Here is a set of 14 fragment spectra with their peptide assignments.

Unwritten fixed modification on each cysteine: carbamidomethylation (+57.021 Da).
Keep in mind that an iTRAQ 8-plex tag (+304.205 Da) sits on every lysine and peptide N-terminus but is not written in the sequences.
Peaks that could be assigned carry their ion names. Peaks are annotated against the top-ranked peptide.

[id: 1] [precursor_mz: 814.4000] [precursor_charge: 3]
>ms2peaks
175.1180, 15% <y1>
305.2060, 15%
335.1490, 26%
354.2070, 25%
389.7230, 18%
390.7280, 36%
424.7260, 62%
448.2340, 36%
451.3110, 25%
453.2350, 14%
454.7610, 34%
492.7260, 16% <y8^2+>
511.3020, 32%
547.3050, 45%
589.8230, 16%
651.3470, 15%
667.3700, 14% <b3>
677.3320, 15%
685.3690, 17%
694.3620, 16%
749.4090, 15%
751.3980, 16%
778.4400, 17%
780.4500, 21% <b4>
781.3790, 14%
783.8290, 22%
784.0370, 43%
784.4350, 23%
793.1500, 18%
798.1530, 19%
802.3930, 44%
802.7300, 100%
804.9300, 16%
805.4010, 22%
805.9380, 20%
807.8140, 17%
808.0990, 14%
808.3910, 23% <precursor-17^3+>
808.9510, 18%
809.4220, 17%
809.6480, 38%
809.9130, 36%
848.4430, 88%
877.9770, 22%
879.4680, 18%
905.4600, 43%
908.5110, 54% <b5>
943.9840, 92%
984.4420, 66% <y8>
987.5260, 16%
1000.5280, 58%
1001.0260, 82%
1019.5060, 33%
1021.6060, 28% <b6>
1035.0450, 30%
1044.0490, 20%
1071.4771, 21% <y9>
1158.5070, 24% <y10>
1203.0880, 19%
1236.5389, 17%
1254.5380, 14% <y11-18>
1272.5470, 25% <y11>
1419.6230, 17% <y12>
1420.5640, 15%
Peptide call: SQFLQLFNSSPDEAAYYR with an M+1 precursor
ID confidence: high, 98%

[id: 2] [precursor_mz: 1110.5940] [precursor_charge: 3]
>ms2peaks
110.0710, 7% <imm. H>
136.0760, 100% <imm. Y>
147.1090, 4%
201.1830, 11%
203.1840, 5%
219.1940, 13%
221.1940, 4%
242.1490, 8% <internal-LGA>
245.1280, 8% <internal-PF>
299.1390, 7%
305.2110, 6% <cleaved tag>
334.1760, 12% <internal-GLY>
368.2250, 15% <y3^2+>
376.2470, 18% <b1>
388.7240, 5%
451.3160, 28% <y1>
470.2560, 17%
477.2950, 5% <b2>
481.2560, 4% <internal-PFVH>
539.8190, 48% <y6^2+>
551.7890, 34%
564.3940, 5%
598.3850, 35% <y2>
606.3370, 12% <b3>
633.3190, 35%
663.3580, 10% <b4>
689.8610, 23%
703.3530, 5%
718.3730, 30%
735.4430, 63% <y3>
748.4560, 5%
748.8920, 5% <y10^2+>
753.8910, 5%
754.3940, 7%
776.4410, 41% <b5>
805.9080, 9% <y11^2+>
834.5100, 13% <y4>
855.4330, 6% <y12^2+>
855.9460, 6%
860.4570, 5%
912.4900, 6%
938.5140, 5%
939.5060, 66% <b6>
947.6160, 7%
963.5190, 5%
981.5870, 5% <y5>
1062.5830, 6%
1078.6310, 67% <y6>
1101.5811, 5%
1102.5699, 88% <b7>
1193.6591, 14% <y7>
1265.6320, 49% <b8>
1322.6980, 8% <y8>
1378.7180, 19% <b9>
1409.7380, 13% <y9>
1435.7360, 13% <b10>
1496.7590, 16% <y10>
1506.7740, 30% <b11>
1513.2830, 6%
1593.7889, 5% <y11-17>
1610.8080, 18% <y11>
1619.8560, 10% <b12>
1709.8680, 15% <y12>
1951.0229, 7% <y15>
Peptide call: ATEGLYYYLGAIVNSSEDPFVHFK with an M+1 precursor
ID confidence: high, 99%

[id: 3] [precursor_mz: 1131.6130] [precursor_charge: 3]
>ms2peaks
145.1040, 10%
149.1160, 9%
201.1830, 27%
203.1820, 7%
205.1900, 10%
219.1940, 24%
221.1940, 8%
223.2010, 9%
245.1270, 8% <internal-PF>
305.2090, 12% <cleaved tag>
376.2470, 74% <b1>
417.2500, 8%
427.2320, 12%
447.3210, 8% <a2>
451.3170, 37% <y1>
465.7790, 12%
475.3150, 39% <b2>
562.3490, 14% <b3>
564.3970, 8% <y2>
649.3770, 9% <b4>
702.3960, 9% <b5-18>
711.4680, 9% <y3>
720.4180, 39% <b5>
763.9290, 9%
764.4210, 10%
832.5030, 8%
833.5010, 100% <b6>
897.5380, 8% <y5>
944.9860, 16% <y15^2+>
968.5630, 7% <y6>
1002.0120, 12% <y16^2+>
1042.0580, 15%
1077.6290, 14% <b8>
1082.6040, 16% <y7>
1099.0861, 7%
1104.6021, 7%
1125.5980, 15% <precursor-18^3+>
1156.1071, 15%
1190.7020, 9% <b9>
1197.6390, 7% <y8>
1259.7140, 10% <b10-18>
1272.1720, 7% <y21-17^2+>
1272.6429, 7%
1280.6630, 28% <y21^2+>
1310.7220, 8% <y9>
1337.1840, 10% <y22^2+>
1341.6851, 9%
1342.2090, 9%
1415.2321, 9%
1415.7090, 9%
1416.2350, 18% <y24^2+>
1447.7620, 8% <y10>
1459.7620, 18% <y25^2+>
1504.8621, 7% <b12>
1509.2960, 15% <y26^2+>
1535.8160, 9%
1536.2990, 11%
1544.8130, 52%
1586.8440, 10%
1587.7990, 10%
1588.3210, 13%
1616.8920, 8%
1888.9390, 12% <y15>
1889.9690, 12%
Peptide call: AVSSALPFLSINPTSGVDLDNAGEFLK with a sodium ion in place of a proton (+21.982 Da); the site is not settled
ID confidence: fairly high, 90%

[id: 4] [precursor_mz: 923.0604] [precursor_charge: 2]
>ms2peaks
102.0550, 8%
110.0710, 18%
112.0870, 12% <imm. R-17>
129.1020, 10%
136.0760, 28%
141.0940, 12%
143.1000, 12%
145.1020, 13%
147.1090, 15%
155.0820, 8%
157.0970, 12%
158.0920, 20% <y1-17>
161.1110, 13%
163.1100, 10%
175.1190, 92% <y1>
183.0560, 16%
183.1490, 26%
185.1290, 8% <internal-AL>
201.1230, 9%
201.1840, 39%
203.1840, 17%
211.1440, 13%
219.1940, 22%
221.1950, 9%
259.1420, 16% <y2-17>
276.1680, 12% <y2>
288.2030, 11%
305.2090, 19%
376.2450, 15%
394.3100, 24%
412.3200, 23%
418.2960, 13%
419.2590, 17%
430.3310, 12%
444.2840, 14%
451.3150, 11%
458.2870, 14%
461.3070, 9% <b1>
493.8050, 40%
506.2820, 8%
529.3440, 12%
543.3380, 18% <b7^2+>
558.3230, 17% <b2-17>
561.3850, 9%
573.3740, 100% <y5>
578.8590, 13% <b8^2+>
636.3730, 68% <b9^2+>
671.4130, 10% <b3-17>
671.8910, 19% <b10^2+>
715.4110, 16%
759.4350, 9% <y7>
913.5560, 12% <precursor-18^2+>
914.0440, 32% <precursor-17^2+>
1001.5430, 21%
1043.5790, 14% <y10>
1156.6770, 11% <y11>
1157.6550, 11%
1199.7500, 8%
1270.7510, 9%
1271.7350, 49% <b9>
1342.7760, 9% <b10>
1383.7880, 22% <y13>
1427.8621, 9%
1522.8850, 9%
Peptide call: RNILNAVADALLTR with an M+1 precursor
ID confidence: high, 99%

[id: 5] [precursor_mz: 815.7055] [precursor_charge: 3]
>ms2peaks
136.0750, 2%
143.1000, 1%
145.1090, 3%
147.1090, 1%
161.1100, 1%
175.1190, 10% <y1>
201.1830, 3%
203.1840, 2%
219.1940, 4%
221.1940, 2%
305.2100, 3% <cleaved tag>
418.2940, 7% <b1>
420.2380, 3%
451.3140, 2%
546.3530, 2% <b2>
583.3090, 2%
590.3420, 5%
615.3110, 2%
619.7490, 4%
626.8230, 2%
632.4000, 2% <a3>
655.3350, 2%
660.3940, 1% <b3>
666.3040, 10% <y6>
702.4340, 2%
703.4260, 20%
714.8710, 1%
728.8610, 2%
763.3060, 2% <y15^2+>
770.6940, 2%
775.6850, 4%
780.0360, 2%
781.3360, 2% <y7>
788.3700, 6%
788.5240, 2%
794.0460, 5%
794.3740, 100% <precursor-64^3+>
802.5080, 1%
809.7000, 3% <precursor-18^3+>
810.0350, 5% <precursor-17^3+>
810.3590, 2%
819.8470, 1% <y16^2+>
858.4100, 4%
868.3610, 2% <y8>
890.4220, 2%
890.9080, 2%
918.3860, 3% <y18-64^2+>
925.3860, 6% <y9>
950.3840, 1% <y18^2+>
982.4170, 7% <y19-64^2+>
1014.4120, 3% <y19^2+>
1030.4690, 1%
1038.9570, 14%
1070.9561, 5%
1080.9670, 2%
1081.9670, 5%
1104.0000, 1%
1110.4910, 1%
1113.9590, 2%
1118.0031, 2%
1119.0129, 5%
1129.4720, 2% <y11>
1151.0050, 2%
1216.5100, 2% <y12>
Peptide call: LQNM[Oxidation]ITGESGFGSDSSSTER with a sodium ion in place of a proton (+21.982 Da); the site is not settled
ID confidence: fairly high, 90%

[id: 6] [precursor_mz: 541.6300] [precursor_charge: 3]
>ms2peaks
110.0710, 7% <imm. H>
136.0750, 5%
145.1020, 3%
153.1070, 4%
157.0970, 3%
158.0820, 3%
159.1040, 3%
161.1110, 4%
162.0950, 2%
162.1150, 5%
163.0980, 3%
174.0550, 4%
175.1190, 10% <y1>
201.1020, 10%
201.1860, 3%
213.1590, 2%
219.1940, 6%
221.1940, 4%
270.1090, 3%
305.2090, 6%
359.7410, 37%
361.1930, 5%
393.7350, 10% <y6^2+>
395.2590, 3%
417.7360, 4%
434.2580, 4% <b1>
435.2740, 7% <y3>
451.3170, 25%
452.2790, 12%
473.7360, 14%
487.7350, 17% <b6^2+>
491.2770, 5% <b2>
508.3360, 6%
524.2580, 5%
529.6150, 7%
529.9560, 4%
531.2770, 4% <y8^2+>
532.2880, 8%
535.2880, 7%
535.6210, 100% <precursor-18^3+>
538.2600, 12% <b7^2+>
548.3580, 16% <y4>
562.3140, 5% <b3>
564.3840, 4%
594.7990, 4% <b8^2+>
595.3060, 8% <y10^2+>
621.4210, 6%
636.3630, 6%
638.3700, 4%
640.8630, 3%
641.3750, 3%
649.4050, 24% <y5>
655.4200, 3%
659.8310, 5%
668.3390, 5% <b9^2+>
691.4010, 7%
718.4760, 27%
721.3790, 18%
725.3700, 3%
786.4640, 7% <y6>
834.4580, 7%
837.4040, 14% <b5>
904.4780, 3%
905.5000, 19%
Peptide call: EGAGW[Dioxidation]HTLFLR
ID confidence: fairly high, 90%

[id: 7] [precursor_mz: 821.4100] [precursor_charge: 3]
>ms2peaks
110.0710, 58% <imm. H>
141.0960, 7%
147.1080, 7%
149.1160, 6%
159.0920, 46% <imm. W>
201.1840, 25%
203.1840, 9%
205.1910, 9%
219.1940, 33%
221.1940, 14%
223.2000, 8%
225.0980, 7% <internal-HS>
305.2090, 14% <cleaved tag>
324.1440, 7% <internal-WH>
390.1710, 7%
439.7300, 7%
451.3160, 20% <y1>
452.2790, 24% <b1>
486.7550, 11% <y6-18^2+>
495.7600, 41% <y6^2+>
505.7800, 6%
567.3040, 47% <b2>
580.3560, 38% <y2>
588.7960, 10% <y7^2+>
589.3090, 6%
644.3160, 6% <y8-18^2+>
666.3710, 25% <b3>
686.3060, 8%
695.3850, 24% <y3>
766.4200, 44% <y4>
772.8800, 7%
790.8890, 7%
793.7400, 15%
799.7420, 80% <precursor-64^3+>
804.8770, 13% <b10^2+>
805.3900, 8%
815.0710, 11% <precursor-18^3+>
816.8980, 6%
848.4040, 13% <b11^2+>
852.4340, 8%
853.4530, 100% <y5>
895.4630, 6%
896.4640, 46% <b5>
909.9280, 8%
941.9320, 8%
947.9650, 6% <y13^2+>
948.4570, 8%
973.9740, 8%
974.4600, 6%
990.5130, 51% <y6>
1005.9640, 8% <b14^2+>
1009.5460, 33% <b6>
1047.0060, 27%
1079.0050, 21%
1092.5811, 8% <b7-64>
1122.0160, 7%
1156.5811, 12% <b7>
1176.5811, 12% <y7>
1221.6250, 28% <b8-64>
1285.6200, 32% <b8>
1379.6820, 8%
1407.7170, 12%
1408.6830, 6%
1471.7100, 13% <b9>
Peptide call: FDVTELM[Oxidation]EWHSADEK with an M+1 precursor
ID confidence: high, 99%

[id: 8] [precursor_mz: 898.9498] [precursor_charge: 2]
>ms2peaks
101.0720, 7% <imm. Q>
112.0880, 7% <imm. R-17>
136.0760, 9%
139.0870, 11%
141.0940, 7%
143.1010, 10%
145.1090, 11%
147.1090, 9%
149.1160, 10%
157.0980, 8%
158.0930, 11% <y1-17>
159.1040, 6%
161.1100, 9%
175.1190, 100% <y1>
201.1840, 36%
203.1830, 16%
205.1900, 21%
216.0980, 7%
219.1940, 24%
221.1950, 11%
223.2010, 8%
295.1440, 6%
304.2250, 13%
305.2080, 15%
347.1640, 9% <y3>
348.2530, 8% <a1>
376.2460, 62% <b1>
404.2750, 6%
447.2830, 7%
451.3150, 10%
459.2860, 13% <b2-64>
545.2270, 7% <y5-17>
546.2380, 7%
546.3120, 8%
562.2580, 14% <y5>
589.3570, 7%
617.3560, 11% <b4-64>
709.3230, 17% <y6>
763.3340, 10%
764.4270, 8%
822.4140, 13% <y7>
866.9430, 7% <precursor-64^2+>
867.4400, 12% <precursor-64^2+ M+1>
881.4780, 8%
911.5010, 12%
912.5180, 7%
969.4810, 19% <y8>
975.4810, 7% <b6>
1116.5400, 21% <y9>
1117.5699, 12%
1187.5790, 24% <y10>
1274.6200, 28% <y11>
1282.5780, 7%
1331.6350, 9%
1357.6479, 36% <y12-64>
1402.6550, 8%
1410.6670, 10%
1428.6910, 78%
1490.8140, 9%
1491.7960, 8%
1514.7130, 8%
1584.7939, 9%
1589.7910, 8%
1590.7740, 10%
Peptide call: AM[Oxidation]SAFFLFSQGN[Deamidated]R
ID confidence: fairly high, 95%

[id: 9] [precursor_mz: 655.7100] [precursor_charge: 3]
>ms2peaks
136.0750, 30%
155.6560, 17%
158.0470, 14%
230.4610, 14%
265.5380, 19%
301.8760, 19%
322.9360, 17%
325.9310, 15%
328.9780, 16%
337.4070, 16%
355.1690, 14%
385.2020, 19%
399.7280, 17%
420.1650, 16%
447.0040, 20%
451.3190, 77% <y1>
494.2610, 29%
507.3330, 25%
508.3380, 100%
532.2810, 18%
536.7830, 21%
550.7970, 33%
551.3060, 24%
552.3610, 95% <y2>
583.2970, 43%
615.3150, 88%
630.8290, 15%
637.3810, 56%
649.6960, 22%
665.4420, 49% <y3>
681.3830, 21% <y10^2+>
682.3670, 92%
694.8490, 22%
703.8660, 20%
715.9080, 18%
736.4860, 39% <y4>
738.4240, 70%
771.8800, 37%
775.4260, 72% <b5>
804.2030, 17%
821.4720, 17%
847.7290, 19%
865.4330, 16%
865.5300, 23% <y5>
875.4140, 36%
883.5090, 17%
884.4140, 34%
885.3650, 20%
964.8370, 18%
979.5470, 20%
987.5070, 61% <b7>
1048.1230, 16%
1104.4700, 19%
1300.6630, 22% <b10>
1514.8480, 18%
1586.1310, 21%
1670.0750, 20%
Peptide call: LDAGNPDIQ[Deamidated]ALTK
ID confidence: high, 98%

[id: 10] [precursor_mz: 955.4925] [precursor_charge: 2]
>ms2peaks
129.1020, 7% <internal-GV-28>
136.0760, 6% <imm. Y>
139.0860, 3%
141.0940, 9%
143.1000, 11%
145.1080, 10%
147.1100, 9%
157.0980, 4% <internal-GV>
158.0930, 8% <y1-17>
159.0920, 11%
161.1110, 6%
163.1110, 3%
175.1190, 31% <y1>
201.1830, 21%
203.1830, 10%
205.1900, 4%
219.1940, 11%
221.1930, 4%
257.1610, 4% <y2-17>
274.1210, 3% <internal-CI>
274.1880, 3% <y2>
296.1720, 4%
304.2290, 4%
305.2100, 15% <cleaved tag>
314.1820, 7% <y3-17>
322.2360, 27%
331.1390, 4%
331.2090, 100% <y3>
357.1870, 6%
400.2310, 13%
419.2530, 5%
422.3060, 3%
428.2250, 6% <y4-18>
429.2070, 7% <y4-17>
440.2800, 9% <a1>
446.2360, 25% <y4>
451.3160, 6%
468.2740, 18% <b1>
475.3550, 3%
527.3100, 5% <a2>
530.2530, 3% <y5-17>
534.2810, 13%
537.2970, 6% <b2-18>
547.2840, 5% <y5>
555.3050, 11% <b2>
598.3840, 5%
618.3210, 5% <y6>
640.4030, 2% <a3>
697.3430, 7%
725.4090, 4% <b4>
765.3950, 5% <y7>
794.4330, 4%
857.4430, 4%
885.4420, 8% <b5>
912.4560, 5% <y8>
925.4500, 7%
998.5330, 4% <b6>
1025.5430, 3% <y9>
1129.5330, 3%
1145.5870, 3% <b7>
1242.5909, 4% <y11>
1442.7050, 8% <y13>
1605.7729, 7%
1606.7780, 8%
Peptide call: YSLGCIFFATN[Deamidated]GVR
ID confidence: high, 99%

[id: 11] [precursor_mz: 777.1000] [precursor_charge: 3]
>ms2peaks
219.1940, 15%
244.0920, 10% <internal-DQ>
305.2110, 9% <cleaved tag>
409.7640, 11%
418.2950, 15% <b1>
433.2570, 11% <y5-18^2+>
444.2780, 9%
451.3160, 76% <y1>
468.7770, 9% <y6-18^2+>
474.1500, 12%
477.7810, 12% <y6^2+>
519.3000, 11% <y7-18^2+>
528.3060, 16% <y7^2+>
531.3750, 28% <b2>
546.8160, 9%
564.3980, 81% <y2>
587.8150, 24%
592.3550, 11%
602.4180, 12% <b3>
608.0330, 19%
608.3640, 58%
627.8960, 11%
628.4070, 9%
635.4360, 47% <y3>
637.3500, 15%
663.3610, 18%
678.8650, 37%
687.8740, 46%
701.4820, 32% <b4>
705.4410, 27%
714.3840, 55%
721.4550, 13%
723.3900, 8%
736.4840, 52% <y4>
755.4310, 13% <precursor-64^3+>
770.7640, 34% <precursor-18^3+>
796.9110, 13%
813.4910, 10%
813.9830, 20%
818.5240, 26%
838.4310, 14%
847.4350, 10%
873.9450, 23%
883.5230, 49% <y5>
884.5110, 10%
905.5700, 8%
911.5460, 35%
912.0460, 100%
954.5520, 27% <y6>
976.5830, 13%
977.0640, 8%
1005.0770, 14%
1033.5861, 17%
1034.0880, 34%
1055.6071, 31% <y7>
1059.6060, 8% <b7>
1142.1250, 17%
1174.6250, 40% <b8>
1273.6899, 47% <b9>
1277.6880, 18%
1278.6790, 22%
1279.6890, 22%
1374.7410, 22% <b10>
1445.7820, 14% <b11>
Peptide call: LIAVDDQDVTAM[Oxidation]TAIK with an M+1 precursor
ID confidence: high, 99%

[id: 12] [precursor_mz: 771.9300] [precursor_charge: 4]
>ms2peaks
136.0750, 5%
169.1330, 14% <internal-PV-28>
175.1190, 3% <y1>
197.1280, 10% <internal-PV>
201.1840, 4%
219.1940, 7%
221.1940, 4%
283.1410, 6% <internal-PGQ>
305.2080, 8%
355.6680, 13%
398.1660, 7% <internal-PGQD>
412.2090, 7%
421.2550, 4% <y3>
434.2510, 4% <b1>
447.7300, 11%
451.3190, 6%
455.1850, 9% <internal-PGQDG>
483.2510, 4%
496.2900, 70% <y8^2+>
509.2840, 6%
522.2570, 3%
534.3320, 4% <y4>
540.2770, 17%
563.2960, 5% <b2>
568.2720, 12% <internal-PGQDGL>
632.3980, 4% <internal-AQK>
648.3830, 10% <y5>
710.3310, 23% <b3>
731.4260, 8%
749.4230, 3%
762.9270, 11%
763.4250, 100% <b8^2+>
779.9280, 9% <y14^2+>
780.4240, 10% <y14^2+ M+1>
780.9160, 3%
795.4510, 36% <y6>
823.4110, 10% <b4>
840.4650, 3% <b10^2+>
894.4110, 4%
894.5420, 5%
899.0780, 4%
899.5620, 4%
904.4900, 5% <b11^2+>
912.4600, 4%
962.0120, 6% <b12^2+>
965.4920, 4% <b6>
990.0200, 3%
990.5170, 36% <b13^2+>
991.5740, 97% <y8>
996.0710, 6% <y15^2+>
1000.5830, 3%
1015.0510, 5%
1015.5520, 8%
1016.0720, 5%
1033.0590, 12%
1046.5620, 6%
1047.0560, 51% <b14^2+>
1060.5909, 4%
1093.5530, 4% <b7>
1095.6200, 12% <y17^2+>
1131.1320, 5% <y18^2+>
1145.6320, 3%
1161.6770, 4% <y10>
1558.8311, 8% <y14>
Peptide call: EEM[Oxidation]IAAQKPGQDGLPVFNLFVR with an M+1 precursor
ID confidence: high, 99%

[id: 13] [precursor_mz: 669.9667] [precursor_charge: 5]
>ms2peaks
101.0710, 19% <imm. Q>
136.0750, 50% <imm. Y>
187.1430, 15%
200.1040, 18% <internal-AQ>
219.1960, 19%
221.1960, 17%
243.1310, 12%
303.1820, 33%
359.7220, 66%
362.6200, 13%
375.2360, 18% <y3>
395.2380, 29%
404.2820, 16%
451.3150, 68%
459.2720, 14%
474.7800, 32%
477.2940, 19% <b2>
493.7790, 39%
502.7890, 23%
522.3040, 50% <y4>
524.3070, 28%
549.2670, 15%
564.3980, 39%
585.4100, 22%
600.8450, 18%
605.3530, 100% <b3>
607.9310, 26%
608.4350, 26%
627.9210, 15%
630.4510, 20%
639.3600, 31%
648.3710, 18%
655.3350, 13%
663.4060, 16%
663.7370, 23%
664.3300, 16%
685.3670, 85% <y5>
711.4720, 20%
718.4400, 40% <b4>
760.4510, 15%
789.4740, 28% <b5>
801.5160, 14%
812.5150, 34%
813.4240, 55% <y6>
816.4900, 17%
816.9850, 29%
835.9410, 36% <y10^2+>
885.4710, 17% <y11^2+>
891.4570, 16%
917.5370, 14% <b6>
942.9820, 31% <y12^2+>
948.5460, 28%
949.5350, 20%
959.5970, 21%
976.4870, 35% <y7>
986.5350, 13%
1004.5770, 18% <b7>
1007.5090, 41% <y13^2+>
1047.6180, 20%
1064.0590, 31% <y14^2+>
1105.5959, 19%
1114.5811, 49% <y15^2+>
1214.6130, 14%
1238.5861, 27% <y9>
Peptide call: TAQLAQSITIEDVKDFYQYFVTR with an M+1 precursor
ID confidence: high, 99%

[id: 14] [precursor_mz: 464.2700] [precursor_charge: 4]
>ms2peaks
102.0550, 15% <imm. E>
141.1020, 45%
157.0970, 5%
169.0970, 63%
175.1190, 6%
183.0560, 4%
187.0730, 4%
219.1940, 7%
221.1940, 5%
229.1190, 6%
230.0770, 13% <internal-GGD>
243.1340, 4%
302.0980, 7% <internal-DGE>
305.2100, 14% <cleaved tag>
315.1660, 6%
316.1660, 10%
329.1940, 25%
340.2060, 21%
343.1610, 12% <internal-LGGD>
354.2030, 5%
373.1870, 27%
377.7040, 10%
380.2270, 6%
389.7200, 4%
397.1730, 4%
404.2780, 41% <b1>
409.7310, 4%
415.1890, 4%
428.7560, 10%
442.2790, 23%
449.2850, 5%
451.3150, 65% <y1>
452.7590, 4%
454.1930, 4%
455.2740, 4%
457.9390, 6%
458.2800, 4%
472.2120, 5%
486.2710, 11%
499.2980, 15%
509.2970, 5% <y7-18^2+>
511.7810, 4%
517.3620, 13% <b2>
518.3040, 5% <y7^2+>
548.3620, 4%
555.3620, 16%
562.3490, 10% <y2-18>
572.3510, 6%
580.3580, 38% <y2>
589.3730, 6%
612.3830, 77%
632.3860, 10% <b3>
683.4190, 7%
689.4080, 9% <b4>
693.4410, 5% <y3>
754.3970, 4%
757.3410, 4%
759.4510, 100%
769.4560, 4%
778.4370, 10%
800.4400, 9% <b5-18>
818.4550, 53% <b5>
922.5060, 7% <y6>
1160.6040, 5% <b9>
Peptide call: VLDGELGGDLEK with an M+1 precursor
ID confidence: high, 99%

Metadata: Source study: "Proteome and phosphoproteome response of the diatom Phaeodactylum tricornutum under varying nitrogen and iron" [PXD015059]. The sample was prepared from Phaeodactylum tricornutum. Proteins were proteolysed with trypsin. What were the spectra measured on? LTQ Orbitrap Velos.